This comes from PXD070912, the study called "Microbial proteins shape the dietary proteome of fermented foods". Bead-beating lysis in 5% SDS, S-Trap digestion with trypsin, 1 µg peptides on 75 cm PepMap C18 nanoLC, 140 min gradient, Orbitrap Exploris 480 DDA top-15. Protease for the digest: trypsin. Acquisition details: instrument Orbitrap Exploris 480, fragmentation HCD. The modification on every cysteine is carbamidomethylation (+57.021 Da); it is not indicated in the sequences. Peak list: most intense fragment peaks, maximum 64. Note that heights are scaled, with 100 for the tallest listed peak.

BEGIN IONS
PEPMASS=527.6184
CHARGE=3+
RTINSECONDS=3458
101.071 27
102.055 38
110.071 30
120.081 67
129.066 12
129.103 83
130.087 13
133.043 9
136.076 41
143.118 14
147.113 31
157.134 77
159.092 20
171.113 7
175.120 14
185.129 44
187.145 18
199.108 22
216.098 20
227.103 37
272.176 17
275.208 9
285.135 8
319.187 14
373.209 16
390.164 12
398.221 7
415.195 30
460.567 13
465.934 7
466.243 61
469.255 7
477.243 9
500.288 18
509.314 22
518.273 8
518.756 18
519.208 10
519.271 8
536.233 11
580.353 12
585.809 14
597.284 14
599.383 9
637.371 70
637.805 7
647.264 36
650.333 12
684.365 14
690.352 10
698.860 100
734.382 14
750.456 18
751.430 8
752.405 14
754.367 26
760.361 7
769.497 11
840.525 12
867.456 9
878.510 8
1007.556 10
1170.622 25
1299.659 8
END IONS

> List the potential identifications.
LAPEYEQLGASFKK - 0.99

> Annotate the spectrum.
101.071  immonium Q
102.055  immonium E
120.081  immonium F
129.066  int(GA)
129.103  y1-H2O
130.087  y1-NH3
136.076  immonium Y
143.118  int(LG-CO)
147.113  y1
157.134  a2
171.113  int(LG)
185.129  b2
199.108  int(PE-CO)
216.098  int(GAS)
227.103  int(PE)
275.208  y2
319.187  y6^2
390.164  int(PEY)
466.243  y12^3
509.314  y4
519.208  int(PEYE)
580.353  y5
585.809  y10^2
637.371  y6
647.264  int(PEYEQ)
650.333  y11^2
690.352  y12-NH3^2
698.860  y12^2
734.382  y13^2
750.456  y7
878.510  y8
1007.556  y9
1170.622  y10
1299.659  y11